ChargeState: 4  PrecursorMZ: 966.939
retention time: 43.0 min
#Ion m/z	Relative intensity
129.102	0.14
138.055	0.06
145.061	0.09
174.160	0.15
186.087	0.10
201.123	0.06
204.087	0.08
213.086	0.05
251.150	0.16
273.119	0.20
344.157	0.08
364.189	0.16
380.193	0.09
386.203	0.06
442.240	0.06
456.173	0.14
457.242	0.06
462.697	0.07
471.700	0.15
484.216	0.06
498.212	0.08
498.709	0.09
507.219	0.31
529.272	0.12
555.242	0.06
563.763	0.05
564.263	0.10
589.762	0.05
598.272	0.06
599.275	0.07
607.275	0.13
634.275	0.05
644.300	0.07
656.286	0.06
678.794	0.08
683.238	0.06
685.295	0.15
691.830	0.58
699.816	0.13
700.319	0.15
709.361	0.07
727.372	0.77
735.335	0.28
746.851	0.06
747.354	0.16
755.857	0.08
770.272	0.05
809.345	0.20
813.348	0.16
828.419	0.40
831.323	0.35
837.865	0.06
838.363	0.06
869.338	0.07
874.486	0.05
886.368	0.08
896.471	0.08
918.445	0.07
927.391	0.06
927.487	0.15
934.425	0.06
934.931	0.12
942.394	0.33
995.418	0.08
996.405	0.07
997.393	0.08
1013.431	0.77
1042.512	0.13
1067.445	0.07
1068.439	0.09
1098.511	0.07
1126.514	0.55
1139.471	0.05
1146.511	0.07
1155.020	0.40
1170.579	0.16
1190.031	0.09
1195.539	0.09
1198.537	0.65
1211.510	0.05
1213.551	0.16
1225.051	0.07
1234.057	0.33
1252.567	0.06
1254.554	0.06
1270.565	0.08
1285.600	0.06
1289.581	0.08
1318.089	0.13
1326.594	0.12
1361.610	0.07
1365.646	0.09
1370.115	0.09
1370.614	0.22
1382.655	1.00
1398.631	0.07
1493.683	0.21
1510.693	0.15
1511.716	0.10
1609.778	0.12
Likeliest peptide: LHEW(+3.99)DQEALSGQASGGNDNNQVQPDQDVTPTSGTHK (85%)
Modifications: oxidation to kynurenine on W4
Intensity explained: 79%
Order taken from the database: L1-H2, W4-D5, G15-Q21, P30-T31, G33-K36
Peaks accounted for: 129.102 y1-H2O; 145.061 int(SG); 186.087 int(GQ); 201.123 int(LS); 213.086 int(PD); 251.150 b2; 273.119 int(SGQ); 344.157 int(SGQA); 364.189 y7++; 380.193 b3; 386.203 int(LSGQ); 442.240 y4; 456.173 int(PDQD); 462.697 b7-H2O++; 471.700 b7++; 498.212 b8-H2O++; 498.709 b8-NH3++; 507.219 b8++; 529.272 y5; 555.242 b9-NH3++; 563.763 b9++; 598.272 b10-H2O++; 607.275 b10++; 656.286 int(PDQDVT); 685.295 b5; 691.830 y13++; 699.816 b12++; 700.319 b12++ iso1; 709.361 y7-H2O; 727.372 y7; 735.335 b13++; 746.851 y14-H2O++; 755.857 y14++; 813.348 b6; 828.419 y8; 927.487 y9; 942.394 b7; 995.418 b8-H2O; 996.405 b8-NH3; 1013.431 b8; 1042.512 y10; 1126.514 b9; 1146.511 y22-NH3++; 1155.020 y22++; 1170.579 y11; 1190.031 y23-NH3++; 1195.539 b10-H2O; 1198.537 y23++; 1213.551 b10; 1225.051 y24-H2O++; 1234.057 y24++; 1252.567 b11-H2O; 1270.565 b11; 1285.600 y12; 1289.581 y25-NH3++; 1318.089 y26-NH3++; 1326.594 y26++; 1361.610 y27-NH3++; 1370.115 y27++; 1370.614 y27++ iso1; 1382.655 y13; 1398.631 b12; 1493.683 y14-NH3; 1609.778 y15

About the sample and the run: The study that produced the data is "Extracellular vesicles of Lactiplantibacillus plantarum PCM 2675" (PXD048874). Sample details: organism: Lactiplantibacillus plantarum; strain: PCM 2675; material: extracellular vesicles; medium: MRS agar. For digestion, trypsin was used. The mass spectrometer used for acquisition was Q Exactive HF.